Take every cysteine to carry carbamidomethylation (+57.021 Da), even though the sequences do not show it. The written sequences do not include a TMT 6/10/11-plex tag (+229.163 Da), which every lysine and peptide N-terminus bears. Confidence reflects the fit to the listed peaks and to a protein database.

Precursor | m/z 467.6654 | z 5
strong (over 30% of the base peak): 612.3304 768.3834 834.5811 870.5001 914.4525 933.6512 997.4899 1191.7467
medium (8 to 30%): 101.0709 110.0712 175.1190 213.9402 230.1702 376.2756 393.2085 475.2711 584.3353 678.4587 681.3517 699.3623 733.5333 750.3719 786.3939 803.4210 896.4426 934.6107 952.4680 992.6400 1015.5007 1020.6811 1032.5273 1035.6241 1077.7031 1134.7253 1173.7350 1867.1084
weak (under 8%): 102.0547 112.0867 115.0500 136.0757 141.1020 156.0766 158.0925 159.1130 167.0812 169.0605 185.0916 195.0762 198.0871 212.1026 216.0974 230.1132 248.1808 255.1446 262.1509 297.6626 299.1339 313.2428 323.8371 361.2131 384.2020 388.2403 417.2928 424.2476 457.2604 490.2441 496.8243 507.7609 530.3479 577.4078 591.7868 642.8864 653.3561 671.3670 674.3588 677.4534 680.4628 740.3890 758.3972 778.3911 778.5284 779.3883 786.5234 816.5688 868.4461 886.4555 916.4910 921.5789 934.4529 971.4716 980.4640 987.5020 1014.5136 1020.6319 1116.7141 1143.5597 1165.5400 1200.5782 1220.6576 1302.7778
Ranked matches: {"ASSHSSQTQGGGSVTKK": "almost certain"}
Modified residues: only the fixed ones
Theoretical neutral mass: 2333.2908 Da
Matched intensity: 68%
Bonds covered: 15 of 16
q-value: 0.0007
Protein match: Prelamin-A/C (LMNA, P02545)
Protein positions: 402-418
Peak identities:
  101.07 imm(Q)
  110.07 imm(H)
  115.05 internal GG
  198.09 internal SQ-H2O
  212.10 internal QT-H2O
  216.10 internal SQ
  230.11 internal QT
  230.17 cleaved tag
  297.66 b_4-H2O++
  376.28 y_1
  388.24 b_2
  457.26 b_3-H2O
  475.27 b_3
  530.35 y_6-H2O++
  584.34 a_4
  591.79 b_10-H2O++
  612.33 b_4
  671.37 a_5
  681.35 b_5-H2O
  699.36 b_5
  733.53 y_2
  758.40 a_6
  768.38 b_6-H2O
  786.39 b_6
  816.57 y_3-H2O
  834.58 y_3
  886.46 a_7
  896.44 b_7-H2O
  914.45 b_7
  933.65 y_4
  987.50 a_8
  997.49 b_8-H2O
  1015.50 b_8
  1020.68 y_5
  1077.70 y_6
  1116.71 y_7-H2O
  1134.73 y_7
  1143.56 b_9
  1173.74 y_8-H2O
  1191.75 y_8
  1200.58 b_10
  1302.78 y_9-NH3

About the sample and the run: organism=Homo sapiens. Recorded for this sample: material: esophageal biopsy; multiplexed: Barrett's esophagus, paired adjacent normal and non-Barrett's control biopsies. Proteins were cut into peptides with trypsin. Note that the instrument was Q Exactive HF-X. Charge deconvolution was applied to those fragments whose charge was readable.